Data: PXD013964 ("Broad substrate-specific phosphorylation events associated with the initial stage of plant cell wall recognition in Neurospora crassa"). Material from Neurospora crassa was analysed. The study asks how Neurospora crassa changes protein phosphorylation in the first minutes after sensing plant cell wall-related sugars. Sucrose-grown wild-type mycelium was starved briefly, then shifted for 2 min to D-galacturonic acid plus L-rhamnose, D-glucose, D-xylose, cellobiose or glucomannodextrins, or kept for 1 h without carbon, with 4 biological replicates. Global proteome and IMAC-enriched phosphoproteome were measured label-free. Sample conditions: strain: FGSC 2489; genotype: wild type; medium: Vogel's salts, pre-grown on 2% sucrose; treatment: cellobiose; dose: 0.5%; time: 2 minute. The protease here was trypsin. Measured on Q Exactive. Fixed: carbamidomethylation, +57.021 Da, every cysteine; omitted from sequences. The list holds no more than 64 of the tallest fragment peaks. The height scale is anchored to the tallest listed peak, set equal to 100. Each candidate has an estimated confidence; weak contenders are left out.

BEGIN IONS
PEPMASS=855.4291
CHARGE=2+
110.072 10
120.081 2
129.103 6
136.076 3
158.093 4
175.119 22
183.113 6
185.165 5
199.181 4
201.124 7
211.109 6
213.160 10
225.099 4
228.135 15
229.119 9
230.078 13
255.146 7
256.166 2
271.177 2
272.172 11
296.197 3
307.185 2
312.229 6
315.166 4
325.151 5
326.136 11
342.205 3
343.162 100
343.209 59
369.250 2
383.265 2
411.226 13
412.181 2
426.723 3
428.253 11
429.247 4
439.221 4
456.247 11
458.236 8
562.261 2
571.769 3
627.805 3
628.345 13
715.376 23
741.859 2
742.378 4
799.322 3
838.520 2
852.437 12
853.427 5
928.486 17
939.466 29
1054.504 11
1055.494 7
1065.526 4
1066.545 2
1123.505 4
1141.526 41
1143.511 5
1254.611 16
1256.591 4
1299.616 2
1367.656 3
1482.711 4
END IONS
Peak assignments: 175.12 (y1+ +R) | 272.17 (y2+ +P) | 343.21 (y3+ +A) | 458.24 (y4+ +D) | 628.35 (y6+ +GI) | 715.38 (y7+ +S) | 852.44 (y8+ +H) | 426.72 (y8++) | 939.47 (y9+ +S) | 1054.50 (y10+ +D) | 1141.53 (y11+ +S) | 1254.61 (y12+ +L) | 627.81 (y12++) | 1482.71 (y14+ +DL) | 741.86 (y14++) | 228.14 (b2+ +LN) | 343.16 (b3+ +D) | 456.25 (b4+ +L) | 1367.66 (b13+) | 158.09 (y1-NH3+) | 255.15 (y2-NH3+) | 1123.51 (y11-H2O+) | 562.26 (y11-H2O++) | 211.11 (b2-NH3+) | 325.15 (b3-H2O+) | 326.14 (b3-NH3+) | 439.22 (b4-NH3+) | 315.17 (a3+) | 428.25 (a4+) | 183.11 (int(LS-H2O)) | 201.12 (int(LS)) | 225.10 (int(SH)) | 229.12 (int(DL)) | 230.08 (int(ND)) | 342.21 (int(DLL)) | 110.07 (H immonium)
Best hit: LNDLLSDSHSGIDAPR
Confidence: very high
Molecular formula: C71H116N22O27; Monoisotopic mass: 1708.8380 Da; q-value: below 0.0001; Organism: Neurospora crassa; Measured neutral mass: 1708.844 Da; Residues the ladder does not order: L1-N2, G11-I12